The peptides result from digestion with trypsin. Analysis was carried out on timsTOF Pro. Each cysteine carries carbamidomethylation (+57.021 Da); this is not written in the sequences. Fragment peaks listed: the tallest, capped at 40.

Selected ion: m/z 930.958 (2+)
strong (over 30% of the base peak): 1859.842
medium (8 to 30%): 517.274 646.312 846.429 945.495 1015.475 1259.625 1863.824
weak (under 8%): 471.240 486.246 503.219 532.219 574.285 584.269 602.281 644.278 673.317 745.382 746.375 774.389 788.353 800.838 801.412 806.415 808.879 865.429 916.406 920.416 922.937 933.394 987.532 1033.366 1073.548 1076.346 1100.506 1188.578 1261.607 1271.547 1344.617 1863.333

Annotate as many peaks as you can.
| m/z | ion |
|---|---|
| 517.274 | y4 |
| 646.312 | y5 |
| 745.382 | y6 |
| 846.429 | y7 |
| 945.495 | y8 |
| 1073.548 | y9 |
| 1188.578 | y10 |
| 1259.625 | y11 |
| 808.879 | y14^2 |
| 865.429 | y15^2 |
| 503.219 | b4 |
| 602.281 | b5 |
| 673.317 | b6 |
| 788.353 | b7 |
| 916.406 | b8 |
| 1015.475 | b9 |
| 1344.617 | b12 |
| 584.269 | b5-18 |
| 574.285 | a5 |
| 471.240 | int. LEEV |

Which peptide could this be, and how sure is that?
MLEEVADQVTVEPSWK
How sure: almost certain, 99%
Other contenders: none close